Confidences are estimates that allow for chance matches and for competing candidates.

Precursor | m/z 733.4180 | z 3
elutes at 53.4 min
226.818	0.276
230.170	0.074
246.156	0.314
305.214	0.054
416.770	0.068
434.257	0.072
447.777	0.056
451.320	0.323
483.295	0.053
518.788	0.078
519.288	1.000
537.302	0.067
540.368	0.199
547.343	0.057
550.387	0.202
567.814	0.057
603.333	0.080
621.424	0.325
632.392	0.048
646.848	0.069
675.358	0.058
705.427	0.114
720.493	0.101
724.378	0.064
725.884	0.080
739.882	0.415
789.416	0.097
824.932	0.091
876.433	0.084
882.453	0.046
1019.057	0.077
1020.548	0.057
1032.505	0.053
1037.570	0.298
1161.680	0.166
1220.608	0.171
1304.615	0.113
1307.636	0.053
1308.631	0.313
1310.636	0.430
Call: [TMTpro]-RYQAVDPASGEVAVK[TMTpro]
P(correct): 0.99
Alternative assignments: none close
Elemental formula: C85[13C]14H162N22[15N]4O29
Cleavages seen: 9 of 14
Source protein: D-ribose periplasmic binding protein (rbsB, Q6MLD7)
Protein positions: 207-221
Species: Bdellovibrio bacteriovorus
Order not shown by the fragments: R1-D6
Assignments:
226.818	0.276 (?)
230.170	0.074 (?)
246.156	0.314 (?)
305.214	0.054 (intact tag)
416.770	0.068 (?)
434.257	0.072 (?)
447.777	0.056 (?)
451.320	0.323 (y(1))
483.295	0.053 (?)
518.788	0.078 (?)
519.288	1.000 (b(6)^2)
537.302	0.067 (?)
540.368	0.199 (?)
547.343	0.057 (?)
550.387	0.202 (y(2))
567.814	0.057 (b(7)^2)
603.333	0.080 (b(8)^2)
621.424	0.325 (y(3))
632.392	0.048 (?)
646.848	0.069 (b(9)^2)
675.358	0.058 (b(10)^2)
705.427	0.114 (?)
720.493	0.101 (y(4))
724.378	0.064 (?)
725.884	0.080 (?)
739.882	0.415 (b(11)^2)
789.416	0.097 (b(12)^2)
824.932	0.091 (b(13)^2)
876.433	0.084 (?)
882.453	0.046 (?)
1019.057	0.077 (?)
1020.548	0.057 (b(6)-17)
1032.505	0.053 (?)
1037.570	0.298 (b(6))
1161.680	0.166 (y(9))
1220.608	0.171 (?)
1304.615	0.113 (?)
1307.636	0.053 (?)
1308.631	0.313 (?)
1310.636	0.430 (?)

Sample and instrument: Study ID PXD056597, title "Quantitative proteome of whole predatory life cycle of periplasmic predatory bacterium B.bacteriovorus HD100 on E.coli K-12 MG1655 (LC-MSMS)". This one is from Bdellovibrio bacteriovorus HD100. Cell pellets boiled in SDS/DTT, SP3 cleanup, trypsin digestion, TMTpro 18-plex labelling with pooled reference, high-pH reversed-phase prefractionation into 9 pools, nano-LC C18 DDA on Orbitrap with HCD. Recorded for this sample: strain: HD100 and K-12 MG1655; material: cell pellet; genotype: wild type; medium: Ca/HEPES buffer. Digestion protease: trypsin. Instrument: Orbitrap Fusion Lumos.